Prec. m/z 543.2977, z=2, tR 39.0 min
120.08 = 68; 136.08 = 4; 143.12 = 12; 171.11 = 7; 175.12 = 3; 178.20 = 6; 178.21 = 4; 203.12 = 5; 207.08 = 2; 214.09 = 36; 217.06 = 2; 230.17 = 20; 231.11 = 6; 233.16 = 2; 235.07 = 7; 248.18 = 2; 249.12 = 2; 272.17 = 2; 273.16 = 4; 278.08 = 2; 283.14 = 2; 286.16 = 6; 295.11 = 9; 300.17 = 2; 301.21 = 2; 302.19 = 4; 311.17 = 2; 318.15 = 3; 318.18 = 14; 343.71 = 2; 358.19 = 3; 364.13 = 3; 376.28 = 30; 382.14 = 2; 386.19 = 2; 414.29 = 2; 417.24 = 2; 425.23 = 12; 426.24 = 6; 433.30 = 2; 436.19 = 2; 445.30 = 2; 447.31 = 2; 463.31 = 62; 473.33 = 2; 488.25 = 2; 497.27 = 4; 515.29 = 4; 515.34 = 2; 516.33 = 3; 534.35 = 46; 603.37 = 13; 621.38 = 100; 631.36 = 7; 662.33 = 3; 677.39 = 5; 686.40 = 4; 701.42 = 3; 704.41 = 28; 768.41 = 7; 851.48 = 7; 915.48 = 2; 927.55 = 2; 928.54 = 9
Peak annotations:
- 376.28: y1
- 463.31: y2
- 534.35: y3
- 621.38: y4
- 768.41: y5
- 915.48: y6
- 171.11: b2
- 318.18: b3
- 445.30: y2-H2O
- 516.33: y3-H2O
- 603.37: y4-H2O
- 302.19: y4-H2O^2
- 704.41: y5-CH4SO
- 851.48: y6-CH4SO
- 300.17: b3-H2O
- 488.25: b5-CH4SO
- 143.12: a2
- 207.08: internal M(ox)S-CO
- 217.06: internal M(ox)S-H2O
- 235.07: internal M(ox)S
- 295.11: internal FM(ox)
- 364.13: internal FM(ox)S-H2O
- 382.14: internal FM(ox)S
- 120.08: immonium F
- 230.17: cleaved tag
Proposed peptides:
1) GLFM(ox)SASK(tmt) - 0.99
Calculated mass: 1084.5790 Da
Mass error: +1.7 ppm
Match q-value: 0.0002
From protein: SEC14-like protein 4 (Sec14l4, Q8R0F9)
Protein positions: 110-117
Protein's organism: Mus musculus

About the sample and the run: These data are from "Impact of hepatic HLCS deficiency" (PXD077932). The sample material stems from Mus musculus. Sample details: run type: fraction series; material: liver; genotype: Hlcs floxed; time: 24 h fasted; tmt mix: eGFP-injected control and iCre-injected Hlcs liver knockout; fraction: 13. Enzymatic digestion was performed using trypsin. The peptide ions were fragmented by HCD; the mass spectrometer was Orbitrap Fusion Lumos.